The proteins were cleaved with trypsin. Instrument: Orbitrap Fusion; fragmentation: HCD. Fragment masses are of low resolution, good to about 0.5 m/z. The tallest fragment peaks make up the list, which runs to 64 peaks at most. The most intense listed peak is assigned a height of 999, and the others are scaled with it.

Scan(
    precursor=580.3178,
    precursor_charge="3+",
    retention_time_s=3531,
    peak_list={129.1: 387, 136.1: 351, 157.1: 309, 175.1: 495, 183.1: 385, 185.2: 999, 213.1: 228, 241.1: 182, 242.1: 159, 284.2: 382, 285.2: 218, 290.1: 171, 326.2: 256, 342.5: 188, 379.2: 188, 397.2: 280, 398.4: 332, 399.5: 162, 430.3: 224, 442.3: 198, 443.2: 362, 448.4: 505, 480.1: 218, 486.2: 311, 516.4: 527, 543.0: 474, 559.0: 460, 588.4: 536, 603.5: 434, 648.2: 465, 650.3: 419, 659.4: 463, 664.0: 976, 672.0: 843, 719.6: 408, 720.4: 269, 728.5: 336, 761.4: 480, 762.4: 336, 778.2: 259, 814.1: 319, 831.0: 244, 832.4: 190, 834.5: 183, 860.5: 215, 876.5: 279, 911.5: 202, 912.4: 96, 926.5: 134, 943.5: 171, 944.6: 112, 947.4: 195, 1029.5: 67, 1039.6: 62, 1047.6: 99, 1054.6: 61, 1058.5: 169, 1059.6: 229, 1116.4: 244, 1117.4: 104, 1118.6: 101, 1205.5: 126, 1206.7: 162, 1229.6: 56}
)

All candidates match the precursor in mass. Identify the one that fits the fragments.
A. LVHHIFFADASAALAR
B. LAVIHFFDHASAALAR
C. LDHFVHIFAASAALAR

Option B. Count of matched b and y ions: 5 for A, 16 for B and 5 for C.

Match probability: 99%
Peak identities: 157.1 -> a2 or y1-H2O, 175.1 -> y1, 185.2 -> b2, 284.2 -> b3, 430.3 -> y4, 448.4 -> y12(3+), 486.2 -> y13(3+), 516.4 -> b5-H2O, 588.4 -> y6, 603.5 -> y11(2+), 659.4 -> y7, 672.0 -> y12(2+), 728.5 -> y13(2+), 778.2 -> y14(2+), 911.5 -> y9, 912.4 -> y9 iso1, 943.5 -> b8, 944.6 -> b8 iso1, 1058.5 -> y10, 1205.5 -> y11